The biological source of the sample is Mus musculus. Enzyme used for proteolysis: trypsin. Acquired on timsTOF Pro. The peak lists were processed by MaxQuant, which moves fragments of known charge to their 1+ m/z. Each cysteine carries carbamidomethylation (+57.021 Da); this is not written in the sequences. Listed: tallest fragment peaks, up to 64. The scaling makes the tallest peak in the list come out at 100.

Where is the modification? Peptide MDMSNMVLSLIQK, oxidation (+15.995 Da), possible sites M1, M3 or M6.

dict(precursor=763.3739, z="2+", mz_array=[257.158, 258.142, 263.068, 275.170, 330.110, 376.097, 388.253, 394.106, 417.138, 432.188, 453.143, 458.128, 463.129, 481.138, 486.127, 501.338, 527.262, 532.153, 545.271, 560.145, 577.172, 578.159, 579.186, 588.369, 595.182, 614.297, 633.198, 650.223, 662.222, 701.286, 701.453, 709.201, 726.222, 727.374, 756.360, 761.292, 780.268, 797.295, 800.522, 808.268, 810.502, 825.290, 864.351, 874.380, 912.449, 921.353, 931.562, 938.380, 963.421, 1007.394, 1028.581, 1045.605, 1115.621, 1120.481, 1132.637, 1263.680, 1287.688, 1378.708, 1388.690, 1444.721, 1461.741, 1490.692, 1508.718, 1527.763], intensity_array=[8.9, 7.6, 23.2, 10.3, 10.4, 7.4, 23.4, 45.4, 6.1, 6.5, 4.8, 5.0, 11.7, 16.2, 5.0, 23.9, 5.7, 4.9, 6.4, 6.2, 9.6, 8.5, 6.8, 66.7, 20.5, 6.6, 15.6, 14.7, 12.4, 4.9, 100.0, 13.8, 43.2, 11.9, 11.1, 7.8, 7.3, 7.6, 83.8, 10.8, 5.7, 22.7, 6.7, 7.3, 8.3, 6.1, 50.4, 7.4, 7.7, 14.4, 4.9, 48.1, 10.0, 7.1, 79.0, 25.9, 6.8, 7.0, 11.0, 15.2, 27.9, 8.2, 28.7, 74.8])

Modification site M1, peptide M(+15.99)DMSNMVLSLIQK. b2+ at 263.068, y11+ at 1263.680 and y12+ at 1378.708 can be explained by M1 but not by M3. A fit to y8+ at 931.562, y9+ at 1045.605 and y10+ at 1132.637 is obtained with M1 and not with M6.

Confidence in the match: confident
Peak assignments: 257.16 (y2-H2O+), 258.14 (y2-NH3+), 263.07 (b2+), 275.17 (y2+), 330.11 (b3-CH4SO+), 376.10 (b3-H2O+), 388.25 (y3+), 394.11 (b3+), 432.19 (internal SNMV), 453.14 (a4+), 463.13 (b4-H2O+), 481.14 (b4+), 501.34 (y4+), 577.17 (b5-H2O+), 578.16 (b5-NH3+), 588.37 (y5+), 595.18 (b5+), 662.22 (b6-CH4SO+), 701.45 (y6+), 709.20 (b6-NH3+), 726.22 (b6+), 761.29 (b7-CH4SO+), 797.30 (a7+), 800.52 (y7+), 808.27 (b7-NH3+), 825.29 (b7+), 874.38 (b8-CH4SO+), 921.35 (b8-NH3+), 931.56 (y8+), 938.38 (b8+), 1007.39 (b9-H2O+), 1028.58 (y9-NH3+), 1045.61 (y9+), 1120.48 (b10-H2O+), 1132.64 (y10+), 1263.68 (y11+), 1378.71 (y12+)